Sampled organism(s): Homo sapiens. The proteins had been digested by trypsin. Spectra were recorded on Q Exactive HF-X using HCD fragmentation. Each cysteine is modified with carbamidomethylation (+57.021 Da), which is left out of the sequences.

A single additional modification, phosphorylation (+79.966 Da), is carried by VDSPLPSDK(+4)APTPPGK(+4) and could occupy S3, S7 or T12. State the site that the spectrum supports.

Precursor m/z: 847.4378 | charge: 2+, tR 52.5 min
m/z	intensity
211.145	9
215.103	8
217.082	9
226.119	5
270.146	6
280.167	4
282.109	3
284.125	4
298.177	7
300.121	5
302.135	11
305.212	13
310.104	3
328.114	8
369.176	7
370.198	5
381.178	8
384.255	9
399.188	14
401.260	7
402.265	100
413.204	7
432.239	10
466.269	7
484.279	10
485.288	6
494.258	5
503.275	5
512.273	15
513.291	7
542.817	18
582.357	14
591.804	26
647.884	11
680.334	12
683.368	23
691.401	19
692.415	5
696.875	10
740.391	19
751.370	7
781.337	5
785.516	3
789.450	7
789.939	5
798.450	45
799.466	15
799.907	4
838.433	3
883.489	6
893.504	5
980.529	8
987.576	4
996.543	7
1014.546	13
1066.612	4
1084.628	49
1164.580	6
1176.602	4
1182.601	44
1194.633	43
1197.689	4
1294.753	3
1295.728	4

The position is T12, as in VDSPLPSDK(+4)APT(ph)PPGK(+4). The assignment to T12 agrees with y6 at 680.334, y7 at 751.370 and b10 at 1014.546, while the assignment to S7 does not. Looking at b5 at 512.273, y11++ at 591.804 and y11 at 1182.601, the match is with T12, not with S3.

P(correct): 0.99
Interpreted peaks: 211.145 = int(PL), 215.103 = b2, 280.167 = int(SPL-H2O), 282.109 = int(DSP-H2O), 284.125 = b3-H2O, 298.177 = int(SPL), 300.121 = int(DSP), 302.135 = b3, 305.212 = y3, 381.178 = b4-H2O, 384.255 = y4-H2O, 399.188 = b4, 402.265 = y4, 413.204 = int(DSPL), 432.239 = int(PSDK(+4)), 484.279 = a5, 494.258 = b5-H2O, 503.275 = int(PSDK(+4)A), 512.273 = b5, 542.817 = y11-H3PO4++, 582.357 = y6-H3PO4, 591.804 = y11++, 647.884 = y13-H3PO4++, 680.334 = y6, 691.401 = y14-H3PO4++, 696.875 = y13++, 740.391 = y14++, 751.370 = y7, 785.516 = y8-H3PO4, 798.450 = p-H3PO4++, 838.433 = p-H2O++, 883.489 = y8, 987.576 = y10-H3PO4, 1014.546 = b10, 1084.628 = y11-H3PO4, 1182.601 = y11, 1194.633 = b12-H3PO4, 1294.753 = y13-H3PO4